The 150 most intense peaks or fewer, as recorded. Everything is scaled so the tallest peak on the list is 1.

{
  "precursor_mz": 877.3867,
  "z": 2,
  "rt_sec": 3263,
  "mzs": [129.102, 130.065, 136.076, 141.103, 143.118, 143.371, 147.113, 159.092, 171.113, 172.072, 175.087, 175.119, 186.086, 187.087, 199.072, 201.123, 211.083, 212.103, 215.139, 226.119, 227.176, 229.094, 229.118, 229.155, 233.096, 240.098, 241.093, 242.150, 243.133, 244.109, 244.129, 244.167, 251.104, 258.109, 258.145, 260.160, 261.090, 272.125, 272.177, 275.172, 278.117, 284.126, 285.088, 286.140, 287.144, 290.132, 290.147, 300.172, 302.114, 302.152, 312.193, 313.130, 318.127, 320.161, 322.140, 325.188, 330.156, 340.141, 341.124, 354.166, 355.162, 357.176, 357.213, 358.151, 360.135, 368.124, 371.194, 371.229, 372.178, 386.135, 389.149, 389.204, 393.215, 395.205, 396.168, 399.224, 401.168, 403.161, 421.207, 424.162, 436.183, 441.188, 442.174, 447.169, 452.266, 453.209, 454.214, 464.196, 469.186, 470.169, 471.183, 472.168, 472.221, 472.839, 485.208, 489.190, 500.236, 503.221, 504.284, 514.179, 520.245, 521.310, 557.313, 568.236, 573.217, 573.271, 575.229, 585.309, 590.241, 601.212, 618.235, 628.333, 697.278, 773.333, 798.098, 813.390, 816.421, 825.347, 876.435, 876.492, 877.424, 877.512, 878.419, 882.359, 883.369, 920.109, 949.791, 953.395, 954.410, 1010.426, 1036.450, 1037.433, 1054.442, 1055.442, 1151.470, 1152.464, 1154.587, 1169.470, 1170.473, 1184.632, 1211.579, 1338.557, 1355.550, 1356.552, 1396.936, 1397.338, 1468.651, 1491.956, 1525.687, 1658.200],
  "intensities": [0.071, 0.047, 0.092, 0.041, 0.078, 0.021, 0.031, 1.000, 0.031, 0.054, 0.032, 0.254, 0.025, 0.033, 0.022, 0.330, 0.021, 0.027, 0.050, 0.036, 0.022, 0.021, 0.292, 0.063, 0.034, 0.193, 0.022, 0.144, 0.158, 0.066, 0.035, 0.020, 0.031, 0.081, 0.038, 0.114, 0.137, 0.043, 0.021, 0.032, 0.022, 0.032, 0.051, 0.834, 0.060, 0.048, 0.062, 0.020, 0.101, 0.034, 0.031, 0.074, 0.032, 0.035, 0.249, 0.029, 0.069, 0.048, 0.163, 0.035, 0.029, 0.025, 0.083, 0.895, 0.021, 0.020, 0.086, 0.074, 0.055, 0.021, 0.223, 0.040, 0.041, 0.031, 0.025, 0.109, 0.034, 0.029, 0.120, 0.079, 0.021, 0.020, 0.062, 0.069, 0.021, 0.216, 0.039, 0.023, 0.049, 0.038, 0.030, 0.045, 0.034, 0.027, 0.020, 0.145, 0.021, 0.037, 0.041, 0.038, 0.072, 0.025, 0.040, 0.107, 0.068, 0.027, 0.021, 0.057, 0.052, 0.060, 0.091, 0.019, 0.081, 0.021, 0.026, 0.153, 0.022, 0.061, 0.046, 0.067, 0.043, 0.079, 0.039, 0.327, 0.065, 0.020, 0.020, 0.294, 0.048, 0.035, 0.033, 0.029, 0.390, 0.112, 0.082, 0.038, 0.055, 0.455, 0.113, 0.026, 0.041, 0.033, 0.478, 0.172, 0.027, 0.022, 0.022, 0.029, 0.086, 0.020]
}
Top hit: N[+0.9840]LGLWDTAGQEDYDR
Est. probability: 99%
PTMs: deamidation on N1
Elemental formula: C75H108N20O29
Calculated monoisotopic mass: 1752.7591 Da
Bonds covered: 12 of 14
Measured neutral mass: 1752.759 Da
Matched peaks: 175.119 (y(1)) | 290.147 (y(2)) | 453.209 (y(3)) | 568.236 (y(4)) | 697.278 (y(5)) | 882.359 (y(7)) | 953.395 (y(8)) | 1054.442 (y(9)) | 1169.470 (y(10)) | 1355.550 (y(11)) | 229.118 (b(2)) | 286.140 (b(3)) | 399.224 (b(4)) | 585.309 (b(5)) | 436.183 (y(3)-NH3) | 1151.470 (y(10)-H2O) | 201.123 (a(2)) | 258.145 (a(3)) | 371.229 (a(4)) | 143.118 (int(LG-CO)) | 171.113 (int(LG)) | 186.086 (int(GQ)) | 240.098 (int(QE-H2O)) | 258.109 (int(QE)) | 272.177 (int(LW-CO)) | 300.172 (int(LW)) | 302.114 (int(WD)) | 403.161 (int(WDT)) | 472.221 (int(GLWD)) | 136.076 (immonium Y) | 159.092 (immonium W) | 287.144 (b(3) iso1) | 454.214 (y(3) iso1) | 883.369 (y(7) iso1) | 1055.442 (y(9) iso1) | 1152.464 (y(10)-H2O iso1) | 1170.473 (y(10) iso1) | 1356.552 (y(11) iso1)

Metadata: Material from Homo sapiens was analysed. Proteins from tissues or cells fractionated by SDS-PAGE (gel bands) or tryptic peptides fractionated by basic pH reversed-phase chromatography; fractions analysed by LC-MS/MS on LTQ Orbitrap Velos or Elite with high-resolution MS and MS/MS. Conditions of this sample: clinical group: histologically normal; time: adult; material: monocytes; extract: basic reversed-phase peptide fractionation; method: basic reversed-phase fractionation, LTQ Orbitrap Elite; fraction: 19. Fragmentation type: HCD.